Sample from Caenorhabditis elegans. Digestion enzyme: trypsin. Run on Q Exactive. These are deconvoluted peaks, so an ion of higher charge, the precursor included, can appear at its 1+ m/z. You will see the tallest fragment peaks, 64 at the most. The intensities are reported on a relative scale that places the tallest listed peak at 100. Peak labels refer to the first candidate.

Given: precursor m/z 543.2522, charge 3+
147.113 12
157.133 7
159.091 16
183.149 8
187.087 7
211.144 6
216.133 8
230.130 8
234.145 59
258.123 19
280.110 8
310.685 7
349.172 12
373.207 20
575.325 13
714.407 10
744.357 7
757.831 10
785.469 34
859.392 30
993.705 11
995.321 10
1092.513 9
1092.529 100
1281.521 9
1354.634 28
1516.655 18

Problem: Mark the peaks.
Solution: 147.113 = y1, 216.133 = y2-H2O, 234.145 = y2, 349.172 = y3, 757.831 = y12++, 1092.529 = y9, 1354.634 = y11

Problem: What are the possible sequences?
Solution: IC[+57.0215]FDPDRFLDDSK, probability 0.99

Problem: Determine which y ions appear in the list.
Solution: y1, y2, y3, y9, y11 and y12.

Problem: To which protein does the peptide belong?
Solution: VWFD domain-containing protein (CELE_F58D2.2, Q9XVM2), residues 305 to 317.

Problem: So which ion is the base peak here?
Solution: It is y9 at m/z 1092.529: the last 9 residues (PDRFLDDSK), charge 1+.